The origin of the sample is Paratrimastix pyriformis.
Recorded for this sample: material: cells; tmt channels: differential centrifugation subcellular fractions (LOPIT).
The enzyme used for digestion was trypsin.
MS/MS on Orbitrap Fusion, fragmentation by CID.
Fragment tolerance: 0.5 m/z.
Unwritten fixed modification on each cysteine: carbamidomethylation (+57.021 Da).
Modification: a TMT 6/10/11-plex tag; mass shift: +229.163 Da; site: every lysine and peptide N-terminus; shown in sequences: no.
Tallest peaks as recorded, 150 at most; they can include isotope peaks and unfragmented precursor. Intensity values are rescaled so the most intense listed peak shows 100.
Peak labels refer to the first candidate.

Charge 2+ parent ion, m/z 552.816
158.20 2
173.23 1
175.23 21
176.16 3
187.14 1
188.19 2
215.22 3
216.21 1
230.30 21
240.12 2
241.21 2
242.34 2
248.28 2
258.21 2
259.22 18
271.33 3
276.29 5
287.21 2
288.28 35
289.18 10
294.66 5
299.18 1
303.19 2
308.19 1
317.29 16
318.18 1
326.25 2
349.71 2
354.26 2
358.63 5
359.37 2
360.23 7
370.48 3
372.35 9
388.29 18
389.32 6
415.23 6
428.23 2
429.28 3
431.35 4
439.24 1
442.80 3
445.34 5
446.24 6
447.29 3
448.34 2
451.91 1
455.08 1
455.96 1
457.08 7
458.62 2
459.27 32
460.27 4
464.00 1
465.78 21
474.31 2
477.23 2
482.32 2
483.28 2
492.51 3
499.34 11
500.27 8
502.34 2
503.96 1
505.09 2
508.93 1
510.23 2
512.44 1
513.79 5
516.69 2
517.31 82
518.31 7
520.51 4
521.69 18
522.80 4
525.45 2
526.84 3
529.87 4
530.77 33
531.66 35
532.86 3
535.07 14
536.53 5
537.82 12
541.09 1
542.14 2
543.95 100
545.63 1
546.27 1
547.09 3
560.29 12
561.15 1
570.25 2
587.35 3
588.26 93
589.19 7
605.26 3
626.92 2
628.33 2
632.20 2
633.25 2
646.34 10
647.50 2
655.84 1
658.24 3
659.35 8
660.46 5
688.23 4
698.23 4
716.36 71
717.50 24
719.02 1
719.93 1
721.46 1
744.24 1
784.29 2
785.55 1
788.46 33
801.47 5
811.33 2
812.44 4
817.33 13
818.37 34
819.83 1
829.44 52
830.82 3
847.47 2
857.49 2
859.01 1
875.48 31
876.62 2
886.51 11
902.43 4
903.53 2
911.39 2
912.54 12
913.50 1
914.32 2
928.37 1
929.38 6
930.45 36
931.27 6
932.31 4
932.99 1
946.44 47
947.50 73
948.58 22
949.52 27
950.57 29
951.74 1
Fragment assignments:
y1 175.23
y4^2 or y2-NH3 259.22
y2 276.29
b1 317.29
a2 360.23
b2 388.29
a3 431.35
b3 459.27
b3 iso1 460.27
y4-H2O 499.34
y4 517.31
y4 iso1 518.31
p-H2O^2 543.95
a4 560.29
b4 588.26
b4 iso1 589.19
y5 646.34
y5 iso1 647.50
b5 716.36
y7 788.46
a6 801.47
b6-NH3 812.44
b6 829.44
b7-H2O 912.54
b7 930.45
b7 iso1 931.27
Peptide call: SAAEQLTR [99%]
Mods: only the fixed ones | Molecular formula: C43[13C]4H82N13[15N]O16 | Calculated mass: 1103.6138 Da | Explained intensity: 46% | From protein: Kinesin-like protein (PAPYR_725, A0ABQ8UVW2) | Residues: 326-333 | Organism: Paratrimastix pyriformis | Precursor neutral mass: 1103.617 Da